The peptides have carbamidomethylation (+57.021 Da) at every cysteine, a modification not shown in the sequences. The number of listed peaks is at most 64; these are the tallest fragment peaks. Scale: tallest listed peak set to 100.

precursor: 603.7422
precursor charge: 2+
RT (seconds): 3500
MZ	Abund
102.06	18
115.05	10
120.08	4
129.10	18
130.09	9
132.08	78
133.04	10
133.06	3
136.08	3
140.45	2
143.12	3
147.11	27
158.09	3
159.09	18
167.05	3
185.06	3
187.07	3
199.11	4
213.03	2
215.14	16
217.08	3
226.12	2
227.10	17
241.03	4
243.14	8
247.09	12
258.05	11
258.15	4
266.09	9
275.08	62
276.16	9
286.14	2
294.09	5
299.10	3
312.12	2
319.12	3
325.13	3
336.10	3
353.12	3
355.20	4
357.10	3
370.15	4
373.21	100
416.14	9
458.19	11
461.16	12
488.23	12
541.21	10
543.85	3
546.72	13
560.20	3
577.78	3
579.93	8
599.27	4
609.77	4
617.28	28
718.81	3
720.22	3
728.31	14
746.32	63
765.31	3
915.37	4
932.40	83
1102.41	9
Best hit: NCWEEDPEK, 0.99
Modifications: only the fixed ones
Calculated mass: 1205.4659 Da
Share of listed intensity explained: 70%
Source protein: Guanylyl cyclase C (GUCY2C, P25092)
Position in protein: 726-734
Protein's organism: Homo sapiens
Measured neutral mass: 1205.470 Da
Residues the ladder does not order: none
Marked peaks:
- 373.21: y3
- 932.40: y7
- 746.32: y6
- 275.08: b2
- 617.28: y5
- 147.11: y1
- 159.09: W immonium
- 129.10: y1-H2O
- 102.06: E immonium
- 227.10: internal-PE
- 728.31: y6-H2O
- 546.72: y8++
- 461.16: b3
- 488.23: y4
- 247.09: a2
- 258.05: b2-NH3
- 458.19: y7-NH3++
- 133.04: C(cam) immonium
- 130.09: y1-NH3
- 276.16: y2
- 915.37: y7-NH3
- 599.27: y5-H2O
- 258.15: y2-H2O
- 199.11: internal-PE-CO
- 355.20: y3-H2O
- 560.20: internal-WEED

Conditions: The biological material was derived from Homo sapiens. Sample details: material: colorectal tissue, microdissected cells (FFPE); clinical group: adenoma. Enzyme used for proteolysis: trypsin. How were the ions fragmented? By HCD.